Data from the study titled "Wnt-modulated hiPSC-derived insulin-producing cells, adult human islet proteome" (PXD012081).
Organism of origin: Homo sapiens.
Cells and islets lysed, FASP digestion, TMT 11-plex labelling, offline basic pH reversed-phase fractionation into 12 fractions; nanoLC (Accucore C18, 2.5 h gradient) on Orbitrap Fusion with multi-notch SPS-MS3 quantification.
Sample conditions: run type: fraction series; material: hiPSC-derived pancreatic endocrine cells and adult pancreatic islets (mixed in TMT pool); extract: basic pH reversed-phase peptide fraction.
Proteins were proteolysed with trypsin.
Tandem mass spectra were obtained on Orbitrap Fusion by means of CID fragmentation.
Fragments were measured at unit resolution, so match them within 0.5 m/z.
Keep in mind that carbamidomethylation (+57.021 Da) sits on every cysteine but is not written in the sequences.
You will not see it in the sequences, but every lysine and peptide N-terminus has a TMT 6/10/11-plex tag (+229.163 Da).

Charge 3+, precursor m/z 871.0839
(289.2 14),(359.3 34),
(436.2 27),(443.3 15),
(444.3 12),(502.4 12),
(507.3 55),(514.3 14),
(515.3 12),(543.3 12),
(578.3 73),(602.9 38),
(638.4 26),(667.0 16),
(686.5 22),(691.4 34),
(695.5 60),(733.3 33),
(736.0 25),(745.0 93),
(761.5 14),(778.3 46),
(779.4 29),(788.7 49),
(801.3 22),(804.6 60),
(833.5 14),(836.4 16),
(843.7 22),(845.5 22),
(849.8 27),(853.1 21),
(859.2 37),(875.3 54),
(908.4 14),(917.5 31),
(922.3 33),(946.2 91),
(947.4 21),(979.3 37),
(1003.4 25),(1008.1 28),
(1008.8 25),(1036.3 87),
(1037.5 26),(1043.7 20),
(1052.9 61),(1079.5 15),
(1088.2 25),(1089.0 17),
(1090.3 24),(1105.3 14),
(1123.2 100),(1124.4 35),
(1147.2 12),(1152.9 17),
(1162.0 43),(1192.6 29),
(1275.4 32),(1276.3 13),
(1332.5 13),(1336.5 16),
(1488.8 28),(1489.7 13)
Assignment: EPGGYAAAGSGGAGGVSGGGSSLAAM[+15.9949]GGR
Estimated probability: 0.99
PTMs: oxidation on M26; Calculated mass: 2610.2295 Da; Mass error: +0.1 ppm; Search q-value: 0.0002; Observed mass: 2610.230 Da; Order not fixed by the main ion series: P2-Y5, G11-A13, G20-S21, G27-R29
Peak identities: y(13) 1123.2, b(16)(2+) 745.0, b(8) 946.2, y(12) 1036.3, y(6) 578.3, b(24)(2+) 1052.9, b(15)(2+) 695.5, y(20)(2+) or b(6) 804.6, y(5) 507.3, b(7) 875.3, b(17)(2+) 788.7, y(8) 778.3, b(26)(2+) 1162.0, b(12)(2+) or y(14)-H2O(2+) 602.9, y(11) 979.3, y(13) isotope 1124.4, b(1) 359.3, y(7) 691.4, b(5) 733.3, y(10) 922.3, b(13) 1275.4, b(21)(2+) 917.5, y(8) isotope 779.4, b(16) 1488.8, y(4) 436.2, b(13)(2+) 638.4, y(12) isotope 1037.5, b(16)-H2O(2+) 736.0, b(9) 1003.4, b(10) 1090.3, b(19)(2+) 845.5, b(15)-H2O(2+) 686.5, b(8) isotope 947.4, b(26)-H2O(2+) 1152.9, b(14)(2+) 667.0, b(19)-H2O(2+) 836.4, y(16) 1336.5, b(25)-H2O(2+) 1079.5, b(21)-H2O(2+) 908.4, y(21)(2+) 833.5, y(3) 289.2, y(19)(2+) 761.5, b(13) isotope 1276.3, b(14) 1332.5, b(16) isotope 1489.7